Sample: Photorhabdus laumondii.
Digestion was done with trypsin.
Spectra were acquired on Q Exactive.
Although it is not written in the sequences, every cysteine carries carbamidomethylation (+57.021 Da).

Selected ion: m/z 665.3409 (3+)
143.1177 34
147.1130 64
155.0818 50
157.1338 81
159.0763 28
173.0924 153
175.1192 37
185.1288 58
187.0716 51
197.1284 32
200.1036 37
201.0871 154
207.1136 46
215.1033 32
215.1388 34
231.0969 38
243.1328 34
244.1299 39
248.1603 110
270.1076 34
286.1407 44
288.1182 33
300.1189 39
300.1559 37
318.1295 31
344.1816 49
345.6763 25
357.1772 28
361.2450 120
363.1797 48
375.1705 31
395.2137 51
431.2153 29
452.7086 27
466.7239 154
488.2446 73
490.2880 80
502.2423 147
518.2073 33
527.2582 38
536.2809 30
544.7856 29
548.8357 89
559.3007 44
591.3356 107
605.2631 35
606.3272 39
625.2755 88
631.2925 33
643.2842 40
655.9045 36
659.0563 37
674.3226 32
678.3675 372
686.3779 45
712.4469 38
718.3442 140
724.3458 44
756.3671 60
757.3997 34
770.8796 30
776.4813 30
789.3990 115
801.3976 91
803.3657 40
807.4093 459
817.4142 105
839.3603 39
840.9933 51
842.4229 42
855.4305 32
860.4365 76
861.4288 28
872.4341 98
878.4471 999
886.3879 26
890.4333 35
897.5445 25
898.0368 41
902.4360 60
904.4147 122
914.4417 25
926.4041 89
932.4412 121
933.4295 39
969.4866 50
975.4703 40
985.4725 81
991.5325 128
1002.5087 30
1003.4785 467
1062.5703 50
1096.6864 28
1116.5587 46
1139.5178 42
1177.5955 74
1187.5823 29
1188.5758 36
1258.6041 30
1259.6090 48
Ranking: {"MN[Deamidated]KTELVDAIAESTELTK": "98%"}
Calculated monoisotopic mass: 1992.9925 Da; Precursor error: +4.2 ppm; Share of listed intensity explained: 69%; Cleavages seen: 14 of 17; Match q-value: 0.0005; From protein: DNA-binding protein HU-alpha (hupA, A0A6L9JV78); Residues: 1-18; Organism: Photorhabdus laumondii; Order not shown by the fragments: M1-K3, T4-E5
Peak identities: y1 at 147.1130; internal AI-CO at 157.1338; internal DA-CO at 159.0763; internal AE-CO at 173.0924; internal AI at 185.1288; internal DA at 187.0716; internal LT-H2O at 197.1284; internal AE at 201.0871; internal VD at 215.1033; internal LT at 215.1388; internal TE at 231.0969; internal EL at 243.1328; internal N[Deamidated]K at 244.1299; y2 at 248.1603; internal AES-H2O at 270.1076; internal VDA at 286.1407; internal AES at 288.1182; internal EST-H2O at 300.1189; internal DAI at 300.1559; internal EST at 318.1295; internal TEL at 344.1816; y3 at 361.2450; b3 at 375.1705; y8-NH3++ at 431.2153; b8++ at 466.7239; y4 at 490.2880; b9++ at 502.2423; y5 at 591.3356; b5 at 605.2631; y6 at 678.3675; y13-H2O++ at 686.3779; b6 at 718.3442; y7-H2O at 789.3990; y7 at 807.4093; b7 at 817.4142; y8-H2O at 860.4365; y8-NH3 at 861.4288; y8 at 878.4471; b8 at 932.4412; b8 M+1 at 933.4295; a9 at 975.4703; b9-H2O at 985.4725; y9 at 991.5325; b9 at 1003.4785; y10 at 1062.5703; b10 at 1116.5587; y11 at 1177.5955